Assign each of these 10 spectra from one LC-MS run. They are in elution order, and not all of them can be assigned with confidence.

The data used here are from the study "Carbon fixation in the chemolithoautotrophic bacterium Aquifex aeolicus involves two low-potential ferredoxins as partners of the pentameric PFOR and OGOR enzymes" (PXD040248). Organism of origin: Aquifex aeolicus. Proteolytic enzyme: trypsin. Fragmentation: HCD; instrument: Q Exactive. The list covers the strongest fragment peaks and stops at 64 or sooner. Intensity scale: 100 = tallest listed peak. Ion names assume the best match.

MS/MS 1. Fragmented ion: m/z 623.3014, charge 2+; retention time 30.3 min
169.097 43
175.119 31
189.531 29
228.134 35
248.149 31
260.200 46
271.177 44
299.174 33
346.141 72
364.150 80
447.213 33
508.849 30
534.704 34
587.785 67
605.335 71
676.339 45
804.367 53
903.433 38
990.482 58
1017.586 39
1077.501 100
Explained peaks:
- y3, 447.213
- y6, 804.367
- y7, 903.433
- y8, 990.482
- y9, 1077.501
- y10²⁺, 587.785
- b2, 169.097
- a3, 228.134
Leading candidate: APSSVEEVNE[Carbamidomethyl]K, 0.55; or APSSVE[Carbamidomethyl]EVNEK, 0.10; or APSSVEE[Carbamidomethyl]VNEK, 0.10; or another sequence or form, 0.25

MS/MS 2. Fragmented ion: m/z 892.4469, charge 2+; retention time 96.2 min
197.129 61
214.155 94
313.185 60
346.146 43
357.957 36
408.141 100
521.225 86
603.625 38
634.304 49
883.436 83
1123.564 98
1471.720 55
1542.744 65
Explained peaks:
- y10, 1123.564
- y13, 1471.720
- y14, 1542.744
- b3, 313.185
- a2, 214.155
- parent-H2O²⁺, 883.436
Leading candidate: QIAYNAGYD[Carbamidomethyl]GSVVLEK, 0.20; or QIAYNAGYDGSVVLE[Carbamidomethyl]K, 0.15; or another sequence or form, 0.65

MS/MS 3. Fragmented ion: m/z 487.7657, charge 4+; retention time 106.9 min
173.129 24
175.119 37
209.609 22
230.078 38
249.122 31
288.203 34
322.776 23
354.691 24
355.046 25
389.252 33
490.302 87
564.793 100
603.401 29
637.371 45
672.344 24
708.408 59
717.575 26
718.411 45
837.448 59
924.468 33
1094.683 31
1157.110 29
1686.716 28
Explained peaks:
- y1, 175.119
- y2, 288.203
- y3, 389.252
- y5, 637.371
- y6, 708.408
- y7, 837.448
- y10²⁺, 564.793
- b4, 490.302
- b6, 718.411
- TF internal, 249.122
Leading candidate: KITFLDTPGHEAFTTLR with an M+1 precursor, 0.99

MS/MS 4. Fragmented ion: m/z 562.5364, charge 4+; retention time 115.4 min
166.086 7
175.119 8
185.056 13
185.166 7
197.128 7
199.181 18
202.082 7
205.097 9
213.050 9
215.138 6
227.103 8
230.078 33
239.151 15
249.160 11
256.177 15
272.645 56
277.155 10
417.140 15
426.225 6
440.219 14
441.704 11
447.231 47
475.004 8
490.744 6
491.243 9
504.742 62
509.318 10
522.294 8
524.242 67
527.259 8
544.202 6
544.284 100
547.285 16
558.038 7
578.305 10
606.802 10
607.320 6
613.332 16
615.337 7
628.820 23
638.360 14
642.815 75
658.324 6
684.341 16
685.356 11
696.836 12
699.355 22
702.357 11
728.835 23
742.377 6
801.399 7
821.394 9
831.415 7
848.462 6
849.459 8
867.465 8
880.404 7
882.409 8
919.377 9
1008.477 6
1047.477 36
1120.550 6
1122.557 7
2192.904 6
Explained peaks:
- y1, 175.119
- y4, 447.231
- y5, 544.284
- y5²⁺, 272.645
- y7, 702.357
- y12²⁺, 684.341
- b5, 613.332
- b6, 742.377
- b7²⁺, 440.219
- b8, 1008.477
- b8²⁺, 504.742
- b10²⁺, 642.815
- b11²⁺, 699.355
- b13²⁺, 801.399
- y5-NH3, 527.259
- y8-H2O, 831.415
- parent-NH3⁴⁺, 558.038
- FG internal, 205.097
- LY-CO internal, 249.160
- LY internal, 277.155
Leading candidate: IRIDDEHELYLFGTPGQSR with an M+1 precursor, 0.99

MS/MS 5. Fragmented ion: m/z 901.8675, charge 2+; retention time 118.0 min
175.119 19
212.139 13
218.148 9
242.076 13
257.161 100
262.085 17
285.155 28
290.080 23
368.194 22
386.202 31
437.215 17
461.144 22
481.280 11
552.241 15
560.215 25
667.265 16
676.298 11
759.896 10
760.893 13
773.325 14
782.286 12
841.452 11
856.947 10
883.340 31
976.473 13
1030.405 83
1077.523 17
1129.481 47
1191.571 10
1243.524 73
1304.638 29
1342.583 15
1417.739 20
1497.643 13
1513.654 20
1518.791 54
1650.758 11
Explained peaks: none
Leading candidate: unknown

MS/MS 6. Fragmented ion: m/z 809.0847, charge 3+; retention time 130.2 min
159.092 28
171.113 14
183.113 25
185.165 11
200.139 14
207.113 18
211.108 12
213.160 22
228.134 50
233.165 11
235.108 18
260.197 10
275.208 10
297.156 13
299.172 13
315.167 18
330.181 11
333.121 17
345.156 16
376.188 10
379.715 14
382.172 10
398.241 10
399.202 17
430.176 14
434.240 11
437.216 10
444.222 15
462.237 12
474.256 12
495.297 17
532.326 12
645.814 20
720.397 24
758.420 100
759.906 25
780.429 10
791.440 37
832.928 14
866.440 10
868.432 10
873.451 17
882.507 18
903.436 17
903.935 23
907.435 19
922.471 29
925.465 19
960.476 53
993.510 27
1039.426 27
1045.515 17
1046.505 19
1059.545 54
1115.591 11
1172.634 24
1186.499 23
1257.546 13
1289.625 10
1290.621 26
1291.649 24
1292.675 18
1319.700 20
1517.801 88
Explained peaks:
- y2, 275.208
- y4, 532.326
- y6, 758.420
- y6²⁺, 379.715
- y7, 873.451
- y8, 960.476
- y9, 1059.545
- y10, 1172.634
- y11, 1319.700
- y13, 1517.801
- y14²⁺, 832.928
- y15²⁺, 868.432
- y16²⁺, 925.465
- b3, 228.134
- b4, 315.167
- b5, 462.237
- b9, 907.435
- b4-H2O, 297.156
- b5-H2O, 444.222
- a3, 200.139
- a5, 434.240
- IV-CO internal, 185.165
- SF-CO internal, 207.113
- IV internal, 213.160
- SF internal, 235.108
- INA internal, 299.172
- NAM[Oxidation] internal, 333.121
- NAM[Oxidation]P internal, 430.176
- imm(W), 159.092
Leading candidate: AGVSFINAM[Oxidation]PTFIVSDPEWAKK with an M+1 precursor, 0.99

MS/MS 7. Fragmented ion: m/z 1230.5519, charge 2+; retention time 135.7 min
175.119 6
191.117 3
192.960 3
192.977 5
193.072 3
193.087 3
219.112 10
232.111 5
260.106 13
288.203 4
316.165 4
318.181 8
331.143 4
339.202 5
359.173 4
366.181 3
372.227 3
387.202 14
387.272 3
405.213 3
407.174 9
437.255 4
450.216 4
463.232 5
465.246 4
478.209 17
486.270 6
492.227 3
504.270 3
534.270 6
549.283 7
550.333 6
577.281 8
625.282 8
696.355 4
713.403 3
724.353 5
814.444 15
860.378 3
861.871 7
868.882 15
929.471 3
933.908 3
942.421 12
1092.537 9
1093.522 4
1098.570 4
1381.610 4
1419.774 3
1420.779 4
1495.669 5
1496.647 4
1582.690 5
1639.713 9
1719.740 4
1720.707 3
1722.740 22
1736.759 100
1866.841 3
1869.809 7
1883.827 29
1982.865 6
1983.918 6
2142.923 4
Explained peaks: none
Leading candidate: no peptide assigned

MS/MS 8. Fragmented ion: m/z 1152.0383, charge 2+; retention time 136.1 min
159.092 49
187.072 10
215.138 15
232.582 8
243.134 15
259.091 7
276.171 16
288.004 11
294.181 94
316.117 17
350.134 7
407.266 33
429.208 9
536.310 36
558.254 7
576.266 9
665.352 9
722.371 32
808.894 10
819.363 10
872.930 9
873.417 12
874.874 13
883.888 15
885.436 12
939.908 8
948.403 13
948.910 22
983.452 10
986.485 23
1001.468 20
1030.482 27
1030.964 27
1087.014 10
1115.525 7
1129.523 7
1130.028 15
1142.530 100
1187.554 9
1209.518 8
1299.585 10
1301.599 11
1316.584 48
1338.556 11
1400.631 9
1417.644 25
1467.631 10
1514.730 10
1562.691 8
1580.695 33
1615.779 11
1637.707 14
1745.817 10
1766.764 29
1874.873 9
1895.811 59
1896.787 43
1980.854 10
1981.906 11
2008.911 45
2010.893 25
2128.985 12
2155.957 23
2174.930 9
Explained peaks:
- y2, 294.181
- y3, 407.266
- y4, 536.310
- y5, 665.352
- y6, 722.371
- y7, 885.436
- y8, 986.485
- y9, 1115.525
- y10, 1301.599
- y12, 1514.730
- y13, 1615.779
- y16²⁺, 1030.482
- y17²⁺, 1087.014
- b2, 243.134
- b3, 429.208
- b4, 558.254
- b8, 1001.468
- b9, 1187.554
- b10, 1316.584
- b11, 1417.644
- b12, 1580.695
- b13, 1637.707
- b13²⁺, 819.363
- b14, 1766.764
- b14²⁺, 883.888
- b15, 1895.811
- b15²⁺, 948.403
- b16, 2008.911
- b17, 2155.957
- y2-H2O, 276.171
- b8-H2O, 983.452
- b11-NH3, 1400.631
- b12-H2O, 1562.691
- b14-H2O²⁺, 874.874
- b15-NH3²⁺, 939.908
- a2, 215.138
- parent-H2O²⁺, 1142.530
- GE internal, 187.072
- EE internal, 259.091
- GEE internal, 316.117
- YGE internal, 350.134
- imm(W), 159.092
- b15²⁺ 13C, 948.910
Leading candidate: ELWEETGRWETYGEELFK with an M+1 precursor, 0.99

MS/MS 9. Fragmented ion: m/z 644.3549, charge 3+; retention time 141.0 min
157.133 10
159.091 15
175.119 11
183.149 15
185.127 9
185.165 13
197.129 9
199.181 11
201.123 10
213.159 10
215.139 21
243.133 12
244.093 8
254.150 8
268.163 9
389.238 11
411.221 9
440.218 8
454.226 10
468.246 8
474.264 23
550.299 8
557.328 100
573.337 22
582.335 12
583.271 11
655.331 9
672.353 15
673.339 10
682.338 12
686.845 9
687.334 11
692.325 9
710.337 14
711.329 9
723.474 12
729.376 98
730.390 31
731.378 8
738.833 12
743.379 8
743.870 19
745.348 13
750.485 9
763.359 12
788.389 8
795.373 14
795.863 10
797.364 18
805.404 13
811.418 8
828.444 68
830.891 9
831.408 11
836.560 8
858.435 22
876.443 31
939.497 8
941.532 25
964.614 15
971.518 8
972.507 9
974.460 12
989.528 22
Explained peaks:
- y3, 389.238
- y5, 557.328
- y6, 672.353
- y7, 729.376
- y8, 828.444
- y9, 941.532
- b2, 215.139
- b6, 692.325
- b7, 805.404
- b8, 876.443
- b9, 989.528
- y6-NH3, 655.331
- y8-NH3, 811.418
- b2-H2O, 197.129
- b8-H2O, 858.435
- b9-H2O, 971.518
- b9-NH3, 972.507
- AL-CO internal, 157.133
- AL internal, 185.127
- IV-CO internal, 185.165
- IV internal, 213.159
- LE internal, 243.133
- NE internal, 244.093
- PALE internal, 411.221
Leading candidate: LTYNEALALIVGDPALEK with an M+1 precursor, 0.99

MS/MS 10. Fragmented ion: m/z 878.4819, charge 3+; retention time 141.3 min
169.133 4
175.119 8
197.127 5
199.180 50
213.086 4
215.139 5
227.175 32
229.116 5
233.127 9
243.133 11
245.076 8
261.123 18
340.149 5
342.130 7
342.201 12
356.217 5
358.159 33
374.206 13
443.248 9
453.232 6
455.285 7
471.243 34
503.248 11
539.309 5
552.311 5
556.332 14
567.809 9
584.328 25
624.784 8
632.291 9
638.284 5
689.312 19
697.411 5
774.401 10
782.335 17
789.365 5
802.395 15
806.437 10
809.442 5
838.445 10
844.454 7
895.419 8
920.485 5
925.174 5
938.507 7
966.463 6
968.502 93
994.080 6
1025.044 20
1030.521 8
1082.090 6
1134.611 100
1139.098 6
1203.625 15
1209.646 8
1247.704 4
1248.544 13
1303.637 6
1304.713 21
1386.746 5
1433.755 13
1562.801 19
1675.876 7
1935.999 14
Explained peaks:
- y1, 175.119
- y4, 552.311
- y6, 809.442
- y9, 1134.611
- y9²⁺, 567.809
- y10, 1247.704
- y11, 1304.713
- y12, 1433.755
- y13, 1562.801
- y14, 1675.876
- y14²⁺, 838.445
- y16, 1935.999
- y16²⁺, 968.502
- y17²⁺, 1025.044
- y19²⁺, 1139.098
- y20²⁺, 1203.625
- b2, 227.175
- b3, 356.217
- b4, 471.243
- b5, 584.328
- b6, 697.411
- y7-H2O, 920.485
- b4-H2O, 453.232
- a2, 199.180
- a4, 443.248
- a5, 556.332
- PV-CO internal, 169.133
- PV internal, 197.127
- TI internal, 215.139
- DL internal, 229.116
- PY-CO internal, 233.127
- LE internal, 243.133
- ED internal, 245.076
- PY internal, 261.123
- LED-H2O internal, 340.149
- DLL internal, 342.201
- LED internal, 358.159
- LPY internal, 374.206
- PYIE internal, 503.248
- PYIEE internal, 632.291
- PYIEEG internal, 689.312
Leading candidate: ILEDLLPYIEEGIPVEKEYTIR with an M+1 precursor, 0.90